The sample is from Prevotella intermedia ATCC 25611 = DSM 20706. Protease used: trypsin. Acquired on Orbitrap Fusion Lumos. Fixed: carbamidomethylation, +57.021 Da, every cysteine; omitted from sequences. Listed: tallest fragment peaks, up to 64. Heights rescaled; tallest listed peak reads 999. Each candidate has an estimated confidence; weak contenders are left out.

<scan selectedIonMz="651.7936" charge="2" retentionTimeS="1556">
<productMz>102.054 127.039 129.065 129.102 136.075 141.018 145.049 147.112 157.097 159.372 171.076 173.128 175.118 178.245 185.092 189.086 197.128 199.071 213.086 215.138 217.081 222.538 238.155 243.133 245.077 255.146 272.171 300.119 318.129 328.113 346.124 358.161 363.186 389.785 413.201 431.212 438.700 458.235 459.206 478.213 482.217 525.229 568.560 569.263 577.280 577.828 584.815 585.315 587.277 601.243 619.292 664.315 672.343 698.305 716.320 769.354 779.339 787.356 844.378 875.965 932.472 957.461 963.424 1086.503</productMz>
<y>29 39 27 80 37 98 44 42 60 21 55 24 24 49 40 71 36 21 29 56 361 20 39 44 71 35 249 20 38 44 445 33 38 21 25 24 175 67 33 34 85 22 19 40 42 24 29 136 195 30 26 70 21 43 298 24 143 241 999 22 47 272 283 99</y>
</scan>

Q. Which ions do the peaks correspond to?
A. 175.118 is y1 +R; 272.171 is y2 +P; 458.235 is y4 +GE; 787.356 is y7 +AEE; 844.378 is y8 +G; 957.461 is y9 +L; 1086.503 is y10 +E; 217.081 is b2 +TD; 346.124 is b3 +E; 459.206 is b4 +L; 255.146 is y2-NH3; 199.071 is b2-H2O; 328.113 is b3-H2O; 189.086 is a2; 318.129 is a3; 431.212 is a4; 129.065 is GA internal; 215.138 is EL-CO internal; 243.133 is EL internal; 245.077 is DE internal; 358.161 is DEL internal; 102.054 is Imm-E

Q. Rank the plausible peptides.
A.
1. TDELGAEEGEPR (very likely)

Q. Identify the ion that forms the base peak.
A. The ion observed at m/z 844.378 is y8. It represents the last 8 residues (GAEEGEPR), charge 1+.